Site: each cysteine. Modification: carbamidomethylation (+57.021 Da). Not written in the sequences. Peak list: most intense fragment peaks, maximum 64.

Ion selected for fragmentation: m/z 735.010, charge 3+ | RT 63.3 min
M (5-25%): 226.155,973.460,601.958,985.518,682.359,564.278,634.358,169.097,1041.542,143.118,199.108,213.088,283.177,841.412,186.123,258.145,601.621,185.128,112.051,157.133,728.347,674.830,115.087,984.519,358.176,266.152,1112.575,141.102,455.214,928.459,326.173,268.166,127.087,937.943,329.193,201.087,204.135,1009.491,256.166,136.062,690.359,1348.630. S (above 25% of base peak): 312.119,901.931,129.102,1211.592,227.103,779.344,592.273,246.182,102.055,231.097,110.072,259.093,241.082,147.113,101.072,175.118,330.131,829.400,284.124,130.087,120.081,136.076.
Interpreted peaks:
147.113	y_1+ +K
246.182	y_2+ +V
1211.592	y_11+
674.830	y_12++ +H
901.931	y_16++
259.093	b_2+ +EE
330.131	b_3+ +A
129.102	y_1-H2O+
130.087	y_1-NH3+
241.082	b_2-H2O+
312.119	b_3-H2O+
102.055	a_1+
231.097	a_2+
258.145	internal SAV
326.173	internal PEV
455.214	internal PEVE
592.273	internal PEVEH
110.072	imm(H)
Best hit: EEAAPEVEHPESAVTHEDVK
Est. probability: 0.90
Monoisotopic mass: 2202.0077 Da
Matched intensity: 47%
Bond coverage: 7 of 19
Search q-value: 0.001
Source protein: Uncharacterized protein (D9Q98_008180, A0A9D4YSZ8)
Protein positions: 16-35

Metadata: The sample under study is from Chlorella vulgaris. Experimental condition: material: whole cells; treatment: spark discharge; extract: pellet; time: directly processed. The protease used was trypsin. Recorded with HCD fragmentation (instrument: Q Exactive).